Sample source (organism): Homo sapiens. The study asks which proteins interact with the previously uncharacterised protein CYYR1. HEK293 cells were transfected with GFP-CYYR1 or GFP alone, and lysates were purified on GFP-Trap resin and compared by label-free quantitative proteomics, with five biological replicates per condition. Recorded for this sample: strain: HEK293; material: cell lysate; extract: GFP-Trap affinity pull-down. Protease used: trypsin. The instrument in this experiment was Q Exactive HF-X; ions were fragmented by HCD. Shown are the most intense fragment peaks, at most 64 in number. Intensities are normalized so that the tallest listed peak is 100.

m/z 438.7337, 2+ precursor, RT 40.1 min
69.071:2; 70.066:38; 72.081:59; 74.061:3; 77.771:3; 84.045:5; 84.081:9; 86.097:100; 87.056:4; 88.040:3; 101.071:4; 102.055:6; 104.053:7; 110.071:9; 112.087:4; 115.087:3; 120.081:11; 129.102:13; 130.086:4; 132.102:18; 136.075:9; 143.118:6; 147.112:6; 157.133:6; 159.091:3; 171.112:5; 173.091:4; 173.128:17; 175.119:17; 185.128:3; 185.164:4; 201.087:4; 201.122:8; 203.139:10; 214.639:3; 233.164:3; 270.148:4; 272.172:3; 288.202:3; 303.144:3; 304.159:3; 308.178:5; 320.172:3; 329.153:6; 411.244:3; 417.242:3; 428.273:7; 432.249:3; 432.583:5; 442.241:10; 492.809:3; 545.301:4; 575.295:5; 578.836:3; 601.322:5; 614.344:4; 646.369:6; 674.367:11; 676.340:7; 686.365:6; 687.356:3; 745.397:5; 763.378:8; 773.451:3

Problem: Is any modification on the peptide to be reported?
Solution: Nope.

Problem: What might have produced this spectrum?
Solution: LSMQELR - confident

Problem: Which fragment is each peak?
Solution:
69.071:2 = ?; 70.066:38 = ?; 72.081:59 = ?; 74.061:3 = ?; 77.771:3 = ?; 84.045:5 = Imm-E-H2O; 84.081:9 = ?; 86.097:100 = Imm-L/I; 87.056:4 = ?; 88.040:3 = ?; 101.071:4 = Imm-Q; 102.055:6 = Imm-E; 104.053:7 = Imm-M; 110.071:9 = ?; 112.087:4 = Imm-R-NH3; 115.087:3 = ?; 120.081:11 = ?; 129.102:13 = ?; 130.086:4 = ?; 132.102:18 = ?; 136.075:9 = ?; 143.118:6 = ?; 147.112:6 = ?; 157.133:6 = ?; 159.091:3 = ?; 171.112:5 = ?; 173.091:4 = ?; 173.128:17 = a2; 175.119:17 = y1; 185.128:3 = ?; 185.164:4 = ?; 201.087:4 = ?; 201.122:8 = b2; 203.139:10 = ?; 214.639:3 = ?; 233.164:3 = ?; 270.148:4 = ?; 272.172:3 = ?; 288.202:3 = y2; 303.144:3 = ?; 304.159:3 = ?; 308.178:5 = ?; 320.172:3 = ?; 329.153:6 = ?; 411.244:3 = ?; 417.242:3 = y3; 428.273:7 = ?; 432.249:3 = ?; 432.583:5 = ?; 442.241:10 = ?; 492.809:3 = ?; 545.301:4 = y4; 575.295:5 = ?; 578.836:3 = ?; 601.322:5 = ?; 614.344:4 = ?; 646.369:6 = ?; 674.367:11 = ?; 676.340:7 = y5; 686.365:6 = ?; 687.356:3 = ?; 745.397:5 = ?; 763.378:8 = y6; 773.451:3 = ?

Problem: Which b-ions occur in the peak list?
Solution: b2.

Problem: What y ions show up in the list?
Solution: y1, y2, y3, y4, y5 and y6.

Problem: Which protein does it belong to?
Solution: Kinetochore protein NDC80 homolog (NDC80, O14777), residues 14 to 20.